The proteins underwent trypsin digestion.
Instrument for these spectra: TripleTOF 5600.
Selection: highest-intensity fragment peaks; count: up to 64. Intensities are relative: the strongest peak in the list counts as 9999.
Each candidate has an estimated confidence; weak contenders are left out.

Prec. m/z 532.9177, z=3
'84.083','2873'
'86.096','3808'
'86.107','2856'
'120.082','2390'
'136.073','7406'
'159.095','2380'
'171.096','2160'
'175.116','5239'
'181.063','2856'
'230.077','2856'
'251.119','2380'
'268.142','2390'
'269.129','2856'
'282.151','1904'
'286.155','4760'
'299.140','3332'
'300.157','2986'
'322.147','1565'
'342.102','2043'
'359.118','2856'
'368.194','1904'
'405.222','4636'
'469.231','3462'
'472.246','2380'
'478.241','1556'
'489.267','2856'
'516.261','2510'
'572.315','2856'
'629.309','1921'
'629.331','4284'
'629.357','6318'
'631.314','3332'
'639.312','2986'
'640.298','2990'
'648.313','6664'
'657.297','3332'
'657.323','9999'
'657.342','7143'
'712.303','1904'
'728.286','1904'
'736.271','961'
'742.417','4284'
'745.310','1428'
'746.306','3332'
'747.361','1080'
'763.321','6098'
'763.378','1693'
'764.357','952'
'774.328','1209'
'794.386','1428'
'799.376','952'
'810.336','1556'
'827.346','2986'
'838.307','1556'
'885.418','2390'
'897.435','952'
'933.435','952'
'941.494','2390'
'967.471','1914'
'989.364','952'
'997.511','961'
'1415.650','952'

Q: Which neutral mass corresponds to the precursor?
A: 1595.731 Da, from (m/z − 1.00728) × 3.

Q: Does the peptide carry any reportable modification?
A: Yes, list oxidation on M12.

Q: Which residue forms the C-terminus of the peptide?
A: R (arginine).

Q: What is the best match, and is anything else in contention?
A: ERVSQGIDNEFM(ox)R (0.99)

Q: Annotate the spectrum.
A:
immonium L/I: 86.096
immonium F: 120.082
y(1): 175.116
b(2)-H2O: 268.142
b(2)-NH3: 269.129
b(2): 286.155
y(2): 322.147
int(DNE): 359.118
b(3)-NH3: 368.194
y(3)-CH4SO: 405.222
y(3): 469.231
b(4): 472.246
a(6): 629.331
b(6)-H2O: 639.312
b(6)-NH3: 640.298
b(6): 657.323
y(5): 712.303
y(6): 827.346
y(8)-CH4SO: 933.435

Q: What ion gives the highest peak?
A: Identity of m/z 657.323: b(6) - the first 6 residues (ERVSQG), charge 1+.